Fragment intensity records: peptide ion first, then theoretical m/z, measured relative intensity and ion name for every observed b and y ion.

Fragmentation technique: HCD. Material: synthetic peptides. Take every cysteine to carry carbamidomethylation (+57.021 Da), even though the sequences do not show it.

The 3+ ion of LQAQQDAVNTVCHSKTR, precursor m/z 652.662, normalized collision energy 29
```text
* 175.12 61 "y1"
* 242.15 446 "b2"
* 276.17 31 "y2"
* 313.19 123 "b3"
* 314.68 31 "y5^2"
* 491.29 46 "y4"
* 494.75 46 "y8^2"
* 551.77 77 "y9^2"
* 601.31 46 "y10^2"
* 628.35 46 "y5"
* 636.83 154 "y11^2"
* 694.34 169 "y12^2"
* 758.37 246 "y13^2"
* 788.38 169 "y6"
* 822.40 246 "y14^2"
* 857.92 999 "y15^2"
* 887.45 77 "y7"
* 921.95 31 "y16^2"
* 988.50 61 "y8"
* 1102.54 123 "y9"
* 1201.61 61 "y10"
* 1272.65 61 "y11"
```

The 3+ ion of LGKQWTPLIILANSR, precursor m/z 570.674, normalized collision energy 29
```text
* 175.12 30 "y1"
* 262.15 30 "y2"
* 280.66 40 "y5^2"
* 337.20 60 "y6^2"
* 357.70 10 "b6^2"
* 376.19 150 "y3"
* 406.23 100 "b7^2"
* 427.27 30 "b4"
* 447.23 789 "y4"
* 462.77 160 "b8^2"
* 498.81 70 "y9^2"
* 519.31 160 "b9^2"
* 560.32 999 "y5"
* 575.85 50 "b10^2"
* 613.35 60 "b5"
* 673.40 869 "y6"
* 714.39 180 "b6"
* 786.48 440 "y7"
* 811.45 10 "b7"
* 899.57 90 "y8"
* 924.53 320 "b8"
* 996.62 140 "y9"
* 1037.61 260 "b9"
* 1150.70 50 "b10"
```

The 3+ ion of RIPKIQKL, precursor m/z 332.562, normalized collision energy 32
```text
* 132.10 110 "y1"
* 248.17 20 "b4^2"
* 251.17 10 "y4^2"
* 260.20 270 "y2"
* 270.19 999 "b2"
* 304.72 90 "b5^2"
* 363.75 10 "y6^2"
* 367.25 60 "b3"
* 368.75 30 "b6^2"
* 388.26 70 "y3"
* 432.79 30 "b7^2"
* 495.34 490 "b4"
* 501.34 50 "y4"
* 608.42 90 "b5"
* 629.43 30 "y5"
* 736.48 50 "b6"
```

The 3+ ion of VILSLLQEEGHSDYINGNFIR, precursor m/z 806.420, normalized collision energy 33
```text
* 175.12 359 "y1"
* 213.16 999 "b2"
* 326.24 78 "b3"
* 413.28 125 "b4"
* 606.34 156 "y5"
* 668.33 62 "y11^2"
* 696.84 62 "y12^2"
* 720.38 406 "y6"
* 761.36 62 "y13^2"
* 825.88 62 "y14^2"
* 833.46 250 "y7"
* 889.91 172 "y15^2"
* 946.45 375 "y16^2"
* 996.53 250 "y8"
* 1002.99 172 "y17^2"
* 1046.51 359 "y18^2"
* 1103.05 484 "y19^2"
* 1111.55 219 "y9"
* 1198.59 500 "y10"
* 1335.64 140 "y11"
* 1392.67 250 "y12"
* 1521.71 62 "y13"
```

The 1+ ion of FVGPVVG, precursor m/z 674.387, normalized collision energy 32
```text
* 175.11 220 "y2"
* 247.14 500 "b2"
* 304.17 310 "b3"
* 371.23 999 "y4"
* 401.22 509 "b4"
* 428.25 639 "y5"
* 500.29 929 "b5"
* 599.36 400 "b6"
```

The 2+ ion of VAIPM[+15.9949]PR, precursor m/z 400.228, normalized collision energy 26
```text
* 171.11 290 "b2"
* 175.12 10 "y1"
* 258.63 270 "y4^2"
* 272.17 20 "y2"
* 284.20 40 "b3"
* 315.18 120 "y5^2"
* 419.21 20 "y3"
* 516.26 999 "y4"
* 629.34 190 "y5"
* 700.38 170 "y6"
```

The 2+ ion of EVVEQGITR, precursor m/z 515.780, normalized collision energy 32
```text
* 175.12 150 "y1"
* 229.12 470 "b2"
* 276.17 190 "y2"
* 287.67 30 "y5^2"
* 328.19 40 "b3"
* 352.19 30 "y6^2"
* 389.25 40 "y3"
* 401.72 40 "y7^2"
* 446.27 500 "y4"
* 574.33 559 "y5"
* 703.37 849 "y6"
* 802.44 999 "y7"
* 901.51 20 "y8"
```